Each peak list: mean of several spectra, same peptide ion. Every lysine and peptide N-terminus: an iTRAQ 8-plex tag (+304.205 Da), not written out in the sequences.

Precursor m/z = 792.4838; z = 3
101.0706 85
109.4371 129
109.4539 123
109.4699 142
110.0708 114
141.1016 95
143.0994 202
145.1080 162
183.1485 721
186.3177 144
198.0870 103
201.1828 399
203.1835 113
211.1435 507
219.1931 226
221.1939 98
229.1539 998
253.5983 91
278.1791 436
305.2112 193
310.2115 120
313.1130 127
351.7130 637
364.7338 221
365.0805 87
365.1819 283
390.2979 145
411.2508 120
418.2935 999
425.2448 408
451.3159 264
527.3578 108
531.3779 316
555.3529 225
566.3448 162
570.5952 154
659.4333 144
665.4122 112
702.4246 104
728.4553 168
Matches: {"LLQSLIPIVDQSVVDK": "good, 90%"}
Mods: only the fixed ones | Formula: C94[13C]14H187N25[15N]2O31 | Organism: Arabidopsis thaliana | Residues the ladder does not order: S4-V13
Marked peaks: 451.32 (y1) | 566.34 (y2) | 665.41 (y3) | 418.29 (b1) | 531.38 (b2) | 659.43 (b3) | 728.46 (b4-18) | 390.30 (a1) | 310.21 (int PIV) | 101.07 (Imm-Q) | 305.21 (cleaved tag)

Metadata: Organism: Arabidopsis thaliana. The data were collected using HCD fragmentation.